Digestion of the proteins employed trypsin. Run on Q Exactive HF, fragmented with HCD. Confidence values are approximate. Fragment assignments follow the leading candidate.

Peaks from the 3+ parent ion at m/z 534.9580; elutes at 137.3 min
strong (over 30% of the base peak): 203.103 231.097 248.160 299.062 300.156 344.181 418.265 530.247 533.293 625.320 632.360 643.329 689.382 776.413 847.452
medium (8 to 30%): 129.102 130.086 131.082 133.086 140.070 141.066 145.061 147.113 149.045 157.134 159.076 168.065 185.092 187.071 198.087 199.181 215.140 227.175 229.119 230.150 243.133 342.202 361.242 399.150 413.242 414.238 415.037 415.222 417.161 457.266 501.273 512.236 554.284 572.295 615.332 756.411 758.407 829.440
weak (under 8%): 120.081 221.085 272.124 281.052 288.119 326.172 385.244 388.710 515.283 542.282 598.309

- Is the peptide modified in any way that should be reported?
  The answer is no.

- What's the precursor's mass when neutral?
  Multiplying (m/z − 1.00728) by 3 gives a neutral mass of 1601.852 Da.

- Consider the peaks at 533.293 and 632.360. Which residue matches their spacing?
  Gap: 99.067 | Match: valine (V) | Residue mass: 99.068

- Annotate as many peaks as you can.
  y1 +K at 147.113; y2 +T at 248.160; y3 +L at 361.242; y4 +G at 418.265; y5 +D at 533.293; y6 +V at 632.360; y7 +G at 689.382; y8 +S at 776.413; y8^2 at 388.710; y9 +A at 847.452; y15^3 at 501.273; b2 +TE at 231.097; b3 +L at 344.181; b4 +I at 457.266; b5 +D at 572.295; b6 +A at 643.329; b7 +I at 756.411; y1-H2O at 129.102; y1-NH3 at 130.086; y2-H2O at 230.150; y5-H2O at 515.283; y6-NH3 at 615.332; y8-H2O at 758.407; y9-H2O at 829.440; y9-H2O^2 at 415.222; b3-H2O at 326.172; b5-H2O at 554.284; b6-H2O at 625.320; a2 at 203.103; internal AS-CO at 131.082; internal AS-H2O at 141.066; internal SG at 145.061; internal AS at 159.076; internal DA at 187.071; internal LI-CO at 199.181; internal LT at 215.140; internal LI at 227.175; internal ID at 229.119; internal EL at 243.133; internal GVD at 272.124; internal IDA at 300.156; internal LID at 342.202; internal LIDA at 413.242

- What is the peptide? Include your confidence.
  TELIDAIASGVDGLTK [99%]